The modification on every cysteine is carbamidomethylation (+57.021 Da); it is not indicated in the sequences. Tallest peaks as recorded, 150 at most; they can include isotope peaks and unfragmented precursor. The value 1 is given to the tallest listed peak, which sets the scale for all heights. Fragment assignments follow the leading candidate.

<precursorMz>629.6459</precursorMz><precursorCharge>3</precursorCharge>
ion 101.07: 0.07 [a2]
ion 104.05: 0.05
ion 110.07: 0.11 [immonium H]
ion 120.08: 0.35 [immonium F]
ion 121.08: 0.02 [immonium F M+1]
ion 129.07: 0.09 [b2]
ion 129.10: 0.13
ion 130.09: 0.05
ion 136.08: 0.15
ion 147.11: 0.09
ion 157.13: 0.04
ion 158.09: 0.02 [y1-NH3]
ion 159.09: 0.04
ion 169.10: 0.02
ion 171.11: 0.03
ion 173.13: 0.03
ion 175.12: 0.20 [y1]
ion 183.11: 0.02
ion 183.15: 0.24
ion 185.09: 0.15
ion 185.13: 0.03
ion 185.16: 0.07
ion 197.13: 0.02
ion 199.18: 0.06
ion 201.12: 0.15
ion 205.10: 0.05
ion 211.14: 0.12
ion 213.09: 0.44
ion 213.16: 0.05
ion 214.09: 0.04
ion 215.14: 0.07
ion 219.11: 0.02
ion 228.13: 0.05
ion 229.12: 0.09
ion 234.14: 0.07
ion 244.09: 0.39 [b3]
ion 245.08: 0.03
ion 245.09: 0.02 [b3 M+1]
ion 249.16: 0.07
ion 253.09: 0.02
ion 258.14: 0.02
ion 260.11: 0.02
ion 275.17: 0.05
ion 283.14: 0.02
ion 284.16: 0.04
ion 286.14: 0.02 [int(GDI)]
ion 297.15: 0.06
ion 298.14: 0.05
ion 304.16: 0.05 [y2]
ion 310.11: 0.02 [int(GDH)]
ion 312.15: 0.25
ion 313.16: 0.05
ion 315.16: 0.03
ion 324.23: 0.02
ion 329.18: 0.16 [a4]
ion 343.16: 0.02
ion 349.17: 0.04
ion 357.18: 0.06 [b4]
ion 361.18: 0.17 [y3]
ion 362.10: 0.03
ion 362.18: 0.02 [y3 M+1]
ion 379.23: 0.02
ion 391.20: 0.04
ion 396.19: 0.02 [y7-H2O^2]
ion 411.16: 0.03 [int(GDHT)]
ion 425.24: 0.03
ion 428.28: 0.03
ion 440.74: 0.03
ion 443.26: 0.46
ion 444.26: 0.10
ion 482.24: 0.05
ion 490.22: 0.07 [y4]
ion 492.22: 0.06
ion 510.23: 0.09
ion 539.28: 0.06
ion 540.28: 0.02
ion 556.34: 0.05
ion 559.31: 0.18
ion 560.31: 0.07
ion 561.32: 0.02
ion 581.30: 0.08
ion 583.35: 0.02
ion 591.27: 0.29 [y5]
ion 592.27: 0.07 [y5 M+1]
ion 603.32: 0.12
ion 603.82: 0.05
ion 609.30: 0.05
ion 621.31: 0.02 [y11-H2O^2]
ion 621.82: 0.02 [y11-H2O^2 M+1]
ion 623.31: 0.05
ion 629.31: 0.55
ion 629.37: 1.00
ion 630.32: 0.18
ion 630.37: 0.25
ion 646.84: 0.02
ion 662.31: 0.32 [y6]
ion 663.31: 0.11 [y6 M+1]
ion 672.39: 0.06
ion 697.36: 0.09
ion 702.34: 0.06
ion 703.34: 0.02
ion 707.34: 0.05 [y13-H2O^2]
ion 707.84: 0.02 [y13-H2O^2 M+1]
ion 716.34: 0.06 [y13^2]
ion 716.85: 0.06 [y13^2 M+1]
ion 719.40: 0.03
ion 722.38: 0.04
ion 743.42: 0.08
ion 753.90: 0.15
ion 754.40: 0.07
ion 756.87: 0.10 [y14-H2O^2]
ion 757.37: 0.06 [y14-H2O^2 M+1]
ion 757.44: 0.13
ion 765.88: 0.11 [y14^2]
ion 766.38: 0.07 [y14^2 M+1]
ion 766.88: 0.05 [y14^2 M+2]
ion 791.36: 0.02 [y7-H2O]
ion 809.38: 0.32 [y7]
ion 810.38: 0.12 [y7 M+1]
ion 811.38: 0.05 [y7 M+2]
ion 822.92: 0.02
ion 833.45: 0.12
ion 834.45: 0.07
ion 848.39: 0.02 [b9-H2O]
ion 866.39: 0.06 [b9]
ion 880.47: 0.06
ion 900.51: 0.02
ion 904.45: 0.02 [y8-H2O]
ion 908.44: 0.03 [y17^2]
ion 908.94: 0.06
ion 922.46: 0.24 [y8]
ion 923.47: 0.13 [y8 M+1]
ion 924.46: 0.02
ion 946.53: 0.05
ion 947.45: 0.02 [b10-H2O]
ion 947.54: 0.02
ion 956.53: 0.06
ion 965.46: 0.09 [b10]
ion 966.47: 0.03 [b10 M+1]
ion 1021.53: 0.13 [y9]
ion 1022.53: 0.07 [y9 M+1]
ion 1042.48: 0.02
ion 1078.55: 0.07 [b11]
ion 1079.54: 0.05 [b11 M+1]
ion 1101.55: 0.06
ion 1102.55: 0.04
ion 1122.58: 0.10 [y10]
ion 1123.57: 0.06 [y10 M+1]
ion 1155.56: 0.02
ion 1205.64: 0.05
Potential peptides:
- AGDIVGDHTVLFATEGER (99%)
Modified residues: none
Chemical formula: C81H127N23O29
Calculated monoisotopic mass: 1885.9170 Da
Error: -0.6 ppm
Bonds covered: 15 of 17
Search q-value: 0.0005

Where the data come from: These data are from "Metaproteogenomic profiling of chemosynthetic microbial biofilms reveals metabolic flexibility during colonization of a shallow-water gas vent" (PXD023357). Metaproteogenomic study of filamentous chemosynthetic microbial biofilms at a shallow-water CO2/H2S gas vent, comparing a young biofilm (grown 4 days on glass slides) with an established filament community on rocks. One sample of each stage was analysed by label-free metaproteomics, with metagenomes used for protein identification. Sample conditions: organism: microbial mat metagenome (Epsilon- and Gammaproteobacteria); material: filamentous microbial biofilm; setting: shallow-water marine gas vent, about 3 m depth; extract: total protein, Laemmli buffer and urea, in-gel trypsin digest; method: label-free nanoLC-MS/MS, C18, Q Exactive HF, data-dependent acquisition. The proteins had been digested by trypsin.